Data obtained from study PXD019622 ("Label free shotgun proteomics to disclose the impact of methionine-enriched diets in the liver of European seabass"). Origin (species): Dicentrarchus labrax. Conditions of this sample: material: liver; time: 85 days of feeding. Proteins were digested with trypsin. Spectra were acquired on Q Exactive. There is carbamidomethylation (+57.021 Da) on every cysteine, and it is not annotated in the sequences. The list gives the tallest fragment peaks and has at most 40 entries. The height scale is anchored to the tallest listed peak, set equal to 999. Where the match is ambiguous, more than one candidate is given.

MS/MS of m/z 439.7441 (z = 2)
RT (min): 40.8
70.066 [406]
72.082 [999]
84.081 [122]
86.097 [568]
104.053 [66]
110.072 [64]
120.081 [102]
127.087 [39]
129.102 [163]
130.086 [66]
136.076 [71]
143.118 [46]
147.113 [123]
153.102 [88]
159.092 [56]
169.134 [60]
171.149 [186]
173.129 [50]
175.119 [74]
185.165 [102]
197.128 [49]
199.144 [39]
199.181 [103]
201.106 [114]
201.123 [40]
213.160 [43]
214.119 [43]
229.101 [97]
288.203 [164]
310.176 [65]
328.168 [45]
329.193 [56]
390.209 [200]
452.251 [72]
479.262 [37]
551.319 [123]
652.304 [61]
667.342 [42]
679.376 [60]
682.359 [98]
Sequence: VPMVAAYK (99%)
Calculated mass: 877.4732 Da
Error: +0.6 ppm
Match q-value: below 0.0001
Order not shown by the fragments: none
Explained peaks: 147.113 y1, 310.176 y2, 452.251 y4, 551.319 y5, 682.359 y6, 390.209 y7^2+, 197.128 b2, 328.168 b3, 129.102 y1-H2O, 130.086 y1-NH3, 169.134 a2, 201.106 int PM-CO, 229.101 int PM, 70.066 immonium P, 72.082 immonium V, 84.081 immonium K-NH3, 104.053 immonium M, 136.076 immonium Y